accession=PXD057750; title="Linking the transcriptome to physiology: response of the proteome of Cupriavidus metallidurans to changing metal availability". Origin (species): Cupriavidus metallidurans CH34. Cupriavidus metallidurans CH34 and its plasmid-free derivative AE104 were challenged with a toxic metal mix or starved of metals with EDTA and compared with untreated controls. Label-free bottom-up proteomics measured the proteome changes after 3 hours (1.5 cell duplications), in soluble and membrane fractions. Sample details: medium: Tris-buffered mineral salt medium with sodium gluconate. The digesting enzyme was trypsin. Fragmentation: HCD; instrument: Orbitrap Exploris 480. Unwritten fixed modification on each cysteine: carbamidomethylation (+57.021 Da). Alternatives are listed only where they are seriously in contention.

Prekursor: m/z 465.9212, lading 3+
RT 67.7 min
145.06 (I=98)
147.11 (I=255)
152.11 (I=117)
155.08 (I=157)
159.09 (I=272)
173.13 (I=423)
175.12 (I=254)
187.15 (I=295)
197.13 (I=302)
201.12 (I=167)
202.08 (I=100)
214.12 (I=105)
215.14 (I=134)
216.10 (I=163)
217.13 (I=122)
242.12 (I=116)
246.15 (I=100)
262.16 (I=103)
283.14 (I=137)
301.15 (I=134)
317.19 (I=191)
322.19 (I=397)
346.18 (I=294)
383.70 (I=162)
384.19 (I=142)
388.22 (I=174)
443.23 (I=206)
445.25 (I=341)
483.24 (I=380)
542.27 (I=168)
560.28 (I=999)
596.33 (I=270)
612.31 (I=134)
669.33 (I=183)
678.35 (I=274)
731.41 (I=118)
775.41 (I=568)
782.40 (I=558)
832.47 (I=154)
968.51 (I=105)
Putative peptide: LTVNSVWLHGGGR
Estimated probability: 0.99
Formula: C62H98N20O17
Matched intensity: 35%
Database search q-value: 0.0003
Protein: Regulatory protein, RpfE type (Rmet_1039, Q1LPK1)
Location: 224-236
Taxon: Cupriavidus metallidurans
Precursor neutral mass: 1394.742 Da
Annotation:
- immonium W, 159.09
- y1, 175.12
- a2, 187.15
- b2-H2O, 197.13
- b2, 215.14
- y5^2, 242.12
- internal VNS-H2O, 283.14
- internal VNS, 301.15
- y4, 346.18
- y5, 483.24
- y6, 596.33
- y7, 782.40
- y9, 968.51